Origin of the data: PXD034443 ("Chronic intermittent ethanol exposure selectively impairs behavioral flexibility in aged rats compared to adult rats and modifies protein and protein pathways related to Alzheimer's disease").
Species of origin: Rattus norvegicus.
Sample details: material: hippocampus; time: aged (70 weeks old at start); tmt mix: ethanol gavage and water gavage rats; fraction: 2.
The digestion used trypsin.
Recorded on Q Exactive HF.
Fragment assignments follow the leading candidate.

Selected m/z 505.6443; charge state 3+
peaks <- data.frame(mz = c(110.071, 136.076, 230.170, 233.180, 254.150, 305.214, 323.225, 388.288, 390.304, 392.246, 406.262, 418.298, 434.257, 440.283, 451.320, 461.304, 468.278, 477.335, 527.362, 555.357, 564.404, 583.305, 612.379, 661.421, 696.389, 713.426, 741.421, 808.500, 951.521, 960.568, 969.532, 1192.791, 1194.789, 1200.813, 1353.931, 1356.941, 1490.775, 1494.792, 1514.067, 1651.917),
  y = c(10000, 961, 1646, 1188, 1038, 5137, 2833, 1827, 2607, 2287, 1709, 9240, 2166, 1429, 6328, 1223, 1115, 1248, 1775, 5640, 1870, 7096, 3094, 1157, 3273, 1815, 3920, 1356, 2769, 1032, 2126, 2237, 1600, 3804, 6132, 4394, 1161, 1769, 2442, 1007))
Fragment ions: y1 at 451.32, y2 at 564.40, y3 at 661.42, y6 at 960.57, b1 at 418.30, b2 at 555.36, b3 at 612.38, b4 at 741.42, b6 at 951.52, a1 at 390.30, a2 at 527.36, a4 at 713.43, imm. H at 110.07, intact tag at 305.21
Top candidate: [TMTpro]-IHGEID[Dehydrated]IK[TMTpro] [very likely, 90%]
Mass error: -0.2 ppm
Share of listed intensity explained: 49%
Backbone bonds with an ion: 7 of 7
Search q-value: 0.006
Organism: Rattus norvegicus